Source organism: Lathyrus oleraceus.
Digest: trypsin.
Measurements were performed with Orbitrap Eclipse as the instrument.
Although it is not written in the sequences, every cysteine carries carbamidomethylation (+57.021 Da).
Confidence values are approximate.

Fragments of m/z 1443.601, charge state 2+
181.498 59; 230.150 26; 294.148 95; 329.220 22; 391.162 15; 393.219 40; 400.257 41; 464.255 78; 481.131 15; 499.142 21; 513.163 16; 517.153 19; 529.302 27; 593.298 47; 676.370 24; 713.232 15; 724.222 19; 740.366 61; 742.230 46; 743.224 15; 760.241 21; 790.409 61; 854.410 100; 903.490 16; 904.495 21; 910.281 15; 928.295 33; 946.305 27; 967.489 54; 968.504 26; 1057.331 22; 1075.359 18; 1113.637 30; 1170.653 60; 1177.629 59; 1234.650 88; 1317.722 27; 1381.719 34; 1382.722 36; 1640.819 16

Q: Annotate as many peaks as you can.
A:
y2-64	230.150
y2	294.148
y3-64	329.220
NFE internal	391.162
y3	393.219
y4-64	400.257
y4	464.255
b6-18	499.142
b6	517.153
y5-64	529.302
y5	593.298
y6-64	676.370
y6	740.366
b9-18	742.230
b9	760.241
y7-64	790.409
y7	854.410
y8-64	903.490
b11-18	928.295
b11	946.305
y8	967.489
b12-18	1057.331
y10-64	1113.637
y11-64	1170.653
y10	1177.629
y11	1234.650
y12-64	1317.722
y12	1381.719
y12 13C	1382.722

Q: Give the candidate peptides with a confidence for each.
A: GGDDGDGGEGEEGDEEFGPLLNFEAVM[+15.9949]K (0.99)